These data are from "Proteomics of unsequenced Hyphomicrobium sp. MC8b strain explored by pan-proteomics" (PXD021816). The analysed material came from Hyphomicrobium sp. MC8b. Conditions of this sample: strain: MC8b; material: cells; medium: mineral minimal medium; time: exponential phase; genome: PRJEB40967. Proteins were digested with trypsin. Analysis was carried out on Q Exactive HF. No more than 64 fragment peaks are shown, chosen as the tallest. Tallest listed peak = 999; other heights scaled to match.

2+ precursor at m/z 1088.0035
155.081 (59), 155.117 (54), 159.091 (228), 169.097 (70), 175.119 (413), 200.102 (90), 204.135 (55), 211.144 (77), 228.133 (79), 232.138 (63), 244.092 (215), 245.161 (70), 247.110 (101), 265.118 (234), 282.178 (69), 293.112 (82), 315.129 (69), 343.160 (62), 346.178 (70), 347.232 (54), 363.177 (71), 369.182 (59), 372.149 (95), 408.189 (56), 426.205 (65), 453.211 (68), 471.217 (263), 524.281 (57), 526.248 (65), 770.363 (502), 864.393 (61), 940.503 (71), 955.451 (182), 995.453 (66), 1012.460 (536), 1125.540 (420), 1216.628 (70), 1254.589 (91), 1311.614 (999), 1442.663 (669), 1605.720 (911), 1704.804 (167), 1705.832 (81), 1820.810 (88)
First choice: VGAQDVYMGEIGGQPFYMGR
Match confidence: 0.98
Modified residues: none; Elemental formula: C96H143N25O29S2; Calculated mass: 2173.9925 Da
Assigned peaks:
155.081 59 unassigned
155.117 54 unassigned
159.091 228 unassigned
169.097 70 unassigned
175.119 413 y1
200.102 90 int AQ
204.135 55 unassigned
211.144 77 unassigned
228.133 79 b3
232.138 63 y2
244.092 215 int QD
245.161 70 unassigned
247.110 101 unassigned
265.118 234 unassigned
282.178 69 unassigned
293.112 82 unassigned
315.129 69 int AQD
343.160 62 int QDV
346.178 70 unassigned
347.232 54 unassigned
363.177 71 y3
369.182 59 unassigned
372.149 95 int GAQD
408.189 56 int PFY
426.205 65 unassigned
453.211 68 b5-H2O
471.217 263 b5
524.281 57 unassigned
526.248 65 y4
770.363 502 y6
864.393 61 b8
940.503 71 unassigned
955.451 182 y8
995.453 66 y9-NH3
1012.460 536 y9
1125.540 420 y10
1216.628 70 unassigned
1254.589 91 y11
1311.614 999 y12
1442.663 669 y13
1605.720 911 y14
1704.804 167 y15
1705.832 81 unassigned
1820.810 88 unassigned